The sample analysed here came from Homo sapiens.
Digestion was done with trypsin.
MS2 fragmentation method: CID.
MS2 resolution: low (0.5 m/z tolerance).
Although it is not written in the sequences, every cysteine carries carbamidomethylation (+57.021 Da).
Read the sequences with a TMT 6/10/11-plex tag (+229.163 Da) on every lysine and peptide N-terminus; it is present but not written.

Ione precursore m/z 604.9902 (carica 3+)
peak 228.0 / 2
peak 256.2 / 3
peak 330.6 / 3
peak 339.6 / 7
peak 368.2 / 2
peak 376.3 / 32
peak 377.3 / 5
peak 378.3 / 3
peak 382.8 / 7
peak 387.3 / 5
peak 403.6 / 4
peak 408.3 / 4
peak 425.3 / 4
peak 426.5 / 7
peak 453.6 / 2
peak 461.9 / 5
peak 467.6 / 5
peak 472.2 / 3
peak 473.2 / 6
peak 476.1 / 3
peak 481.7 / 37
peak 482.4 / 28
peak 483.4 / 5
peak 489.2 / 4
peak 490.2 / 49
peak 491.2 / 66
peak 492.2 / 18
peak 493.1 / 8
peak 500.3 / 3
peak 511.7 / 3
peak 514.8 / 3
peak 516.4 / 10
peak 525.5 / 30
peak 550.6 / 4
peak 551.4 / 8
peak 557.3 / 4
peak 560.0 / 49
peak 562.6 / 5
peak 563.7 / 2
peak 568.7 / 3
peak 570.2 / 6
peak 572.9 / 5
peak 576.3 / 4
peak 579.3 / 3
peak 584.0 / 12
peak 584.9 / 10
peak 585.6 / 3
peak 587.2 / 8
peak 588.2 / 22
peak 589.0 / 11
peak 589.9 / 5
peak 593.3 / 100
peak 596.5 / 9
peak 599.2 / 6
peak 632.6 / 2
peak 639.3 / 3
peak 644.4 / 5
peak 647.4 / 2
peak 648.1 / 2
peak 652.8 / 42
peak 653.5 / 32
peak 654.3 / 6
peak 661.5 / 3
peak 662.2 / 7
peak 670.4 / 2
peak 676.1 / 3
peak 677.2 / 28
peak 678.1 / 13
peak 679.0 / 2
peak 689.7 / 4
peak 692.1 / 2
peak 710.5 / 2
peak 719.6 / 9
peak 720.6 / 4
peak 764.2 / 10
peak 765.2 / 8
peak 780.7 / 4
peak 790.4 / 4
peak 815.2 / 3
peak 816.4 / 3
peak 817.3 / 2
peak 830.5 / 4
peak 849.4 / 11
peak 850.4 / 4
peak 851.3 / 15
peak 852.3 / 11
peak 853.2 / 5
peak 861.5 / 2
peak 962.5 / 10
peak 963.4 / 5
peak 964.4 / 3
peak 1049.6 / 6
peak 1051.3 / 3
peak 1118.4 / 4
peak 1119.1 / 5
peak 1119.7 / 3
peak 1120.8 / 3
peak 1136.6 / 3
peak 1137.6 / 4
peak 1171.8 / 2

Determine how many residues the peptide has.
Residue count: 12.

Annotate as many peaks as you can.
| m/z | ion |
|---|---|
| 376.3 | y1 +K |
| 491.2 | y2 +D |
| 677.2 | y3 +W |
| 764.2 | y4 +S |
| 851.3 | y5 +S |
| 588.2 | b4 |
| 849.4 | b6 +FN |
| 962.5 | b7 +I |
| 481.7 | b7²⁺ |
| 1049.6 | b8 +S |
| 525.5 | b8²⁺ |
| 1136.6 | b9 +S |
| 719.6 | b11²⁺ +WD |
| 516.4 | b8-H2O²⁺ |
| 560.0 | b9-H2O²⁺ |
| 652.8 | b10-H2O²⁺ |
| 489.2 | a3 |
| 377.3 | y1 M+1 |
| 492.2 | y2 M+1 |
| 678.1 | y3 M+1 |
| 850.4 | b6 M+1 |
| 963.4 | b7 M+1 |

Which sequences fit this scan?
EGTAFNISSWDK
Estimated confidence: 0.99

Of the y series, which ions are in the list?
y1, y2, y3, y4 and y5.